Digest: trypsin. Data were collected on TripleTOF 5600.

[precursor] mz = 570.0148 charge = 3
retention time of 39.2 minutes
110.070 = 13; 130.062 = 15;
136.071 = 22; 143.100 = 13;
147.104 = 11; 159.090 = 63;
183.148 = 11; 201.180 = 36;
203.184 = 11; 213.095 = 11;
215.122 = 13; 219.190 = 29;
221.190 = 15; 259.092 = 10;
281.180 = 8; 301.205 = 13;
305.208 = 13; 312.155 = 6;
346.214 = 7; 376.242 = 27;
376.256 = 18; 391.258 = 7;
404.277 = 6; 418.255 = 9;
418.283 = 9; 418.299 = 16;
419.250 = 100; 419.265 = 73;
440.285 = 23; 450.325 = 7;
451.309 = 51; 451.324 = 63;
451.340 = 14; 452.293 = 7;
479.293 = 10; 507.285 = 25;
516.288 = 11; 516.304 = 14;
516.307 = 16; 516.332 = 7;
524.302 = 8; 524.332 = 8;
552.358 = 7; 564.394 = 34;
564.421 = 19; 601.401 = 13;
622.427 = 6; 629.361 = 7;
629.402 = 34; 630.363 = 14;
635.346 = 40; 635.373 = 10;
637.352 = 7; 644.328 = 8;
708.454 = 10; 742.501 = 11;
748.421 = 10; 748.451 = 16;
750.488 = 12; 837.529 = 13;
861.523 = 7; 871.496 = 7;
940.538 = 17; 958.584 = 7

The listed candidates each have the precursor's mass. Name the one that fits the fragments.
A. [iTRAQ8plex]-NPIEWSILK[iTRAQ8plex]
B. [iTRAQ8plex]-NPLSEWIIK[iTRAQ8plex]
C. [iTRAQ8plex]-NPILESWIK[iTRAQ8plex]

C = [iTRAQ8plex]-NPILESWIK[iTRAQ8plex]. The b and y ion matches total 5 for A, 5 for B and 8 for C.

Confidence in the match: confident, 99%
Peak annotations: b1 419.250; y4^2 419.265; y1 451.324; imm(W) 159.090; y2 564.394; b3 629.402; b6-H2O 940.538; b2 516.307; y4 837.529; a3 601.401; y3 750.488; a1 391.258